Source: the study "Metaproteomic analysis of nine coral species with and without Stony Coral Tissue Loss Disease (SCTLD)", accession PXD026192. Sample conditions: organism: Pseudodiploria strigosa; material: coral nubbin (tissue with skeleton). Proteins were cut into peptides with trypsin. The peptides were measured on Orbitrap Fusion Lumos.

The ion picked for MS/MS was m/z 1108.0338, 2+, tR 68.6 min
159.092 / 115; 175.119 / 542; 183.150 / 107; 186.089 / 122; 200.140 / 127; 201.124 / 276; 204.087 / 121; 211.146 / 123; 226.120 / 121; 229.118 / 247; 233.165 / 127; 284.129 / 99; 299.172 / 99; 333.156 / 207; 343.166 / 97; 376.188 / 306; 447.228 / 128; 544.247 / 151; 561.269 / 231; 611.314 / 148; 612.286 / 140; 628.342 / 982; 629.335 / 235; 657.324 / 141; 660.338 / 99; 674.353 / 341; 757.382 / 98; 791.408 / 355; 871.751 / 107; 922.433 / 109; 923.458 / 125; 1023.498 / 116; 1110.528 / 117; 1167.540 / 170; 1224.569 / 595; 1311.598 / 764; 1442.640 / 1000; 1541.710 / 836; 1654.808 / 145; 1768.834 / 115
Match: DLFANIVMSGGSTMYPGIADR
Estimated confidence: 0.99
Precursor error: +3.7 ppm | Explained intensity: 81% | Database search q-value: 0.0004 | Observed mass: 2214.053 Da | Stretches of unproven order: D1-L2, T13-M14, P16-D20
Peak identities:
m/z 175.119: y1 +R
m/z 628.342: y6
m/z 791.408: y7 +Y
m/z 1023.498: y9 +TM
m/z 1110.528: y10 +S
m/z 1167.540: y11 +G
m/z 1224.569: y12 +G
m/z 1311.598: y13 +S
m/z 1442.640: y14 +M
m/z 1541.710: y15 +V
m/z 1654.808: y16 +I
m/z 1768.834: y17 +N
m/z 229.118: b2 +DL
m/z 376.188: b3 +F
m/z 447.228: b4 +A
m/z 561.269: b5 +N
m/z 674.353: b6 +I
m/z 611.314: y6-NH3
m/z 544.247: b5-NH3
m/z 657.324: b6-NH3
m/z 201.124: a2
m/z 186.089: int(AN)
m/z 299.172: int(ANI)
m/z 333.156: int(FAN)